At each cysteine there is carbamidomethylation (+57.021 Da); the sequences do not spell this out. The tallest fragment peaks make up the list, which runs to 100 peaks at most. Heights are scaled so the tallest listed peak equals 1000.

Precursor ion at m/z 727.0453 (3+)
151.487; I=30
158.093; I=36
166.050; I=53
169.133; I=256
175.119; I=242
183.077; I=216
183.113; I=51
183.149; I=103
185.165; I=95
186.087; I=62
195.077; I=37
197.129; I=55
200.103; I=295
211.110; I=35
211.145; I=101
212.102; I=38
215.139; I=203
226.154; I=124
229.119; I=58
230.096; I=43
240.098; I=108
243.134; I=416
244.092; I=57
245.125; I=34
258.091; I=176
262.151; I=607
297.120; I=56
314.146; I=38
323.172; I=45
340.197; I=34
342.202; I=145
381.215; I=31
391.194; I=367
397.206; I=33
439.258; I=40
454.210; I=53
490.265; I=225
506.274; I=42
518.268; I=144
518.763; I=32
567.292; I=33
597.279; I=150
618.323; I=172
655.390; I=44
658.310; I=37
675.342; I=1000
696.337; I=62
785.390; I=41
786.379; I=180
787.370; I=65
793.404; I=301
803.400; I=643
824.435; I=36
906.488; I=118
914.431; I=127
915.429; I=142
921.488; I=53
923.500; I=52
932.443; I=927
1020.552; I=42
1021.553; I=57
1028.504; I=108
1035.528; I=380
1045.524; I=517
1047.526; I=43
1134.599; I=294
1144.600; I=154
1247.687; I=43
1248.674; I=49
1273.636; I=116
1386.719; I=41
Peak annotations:
158.093,y1-NH3
169.133,internal PV-CO
175.119,y1
186.087,internal QG
195.077,b2-NH3
197.129,internal PV
212.102,b2
215.139,internal LE-CO
226.154,internal PK
229.119,internal EV
230.096,internal PC-CO
243.134,internal LE
245.125,y2-NH3
258.091,internal PC
262.151,y2
314.146,internal QGQ
323.172,b3-NH3
340.197,b3
342.202,internal VLE
391.194,y3
397.206,b7 2+
439.258,internal PVLE
454.210,internal PCPV
490.265,y4
518.268,b9 2+
567.292,internal PCPVL
597.279,b5
618.323,y5
658.310,y6-NH3
675.342,y6
696.337,internal PCPVLE
785.390,y7-H2O
786.379,y7-NH3
793.404,b7
803.400,y7
906.488,b8
914.431,y8-H2O
915.429,y8-H2O M+1
932.443,y8
1028.504,y9-NH3
1035.528,b9
1045.524,y9
1134.599,b10
1144.600,y10
1247.687,b11
1273.636,y11
1386.719,y12
Potential peptides:
#1 NPKPCPVLEVIEQGQVESR	99%
Modifications: only the fixed ones; Molecular formula: C93H155N27O31S; Calculated monoisotopic mass: 2178.1103 Da; Matched intensity: 84%; Order not shown by the fragments: N1-P2, P4-C5, P6-V7

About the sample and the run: Biological source: Microbacterium sp. Experimental condition: strain: HG3. The proteins were cleaved with trypsin. Run on Q Exactive HF.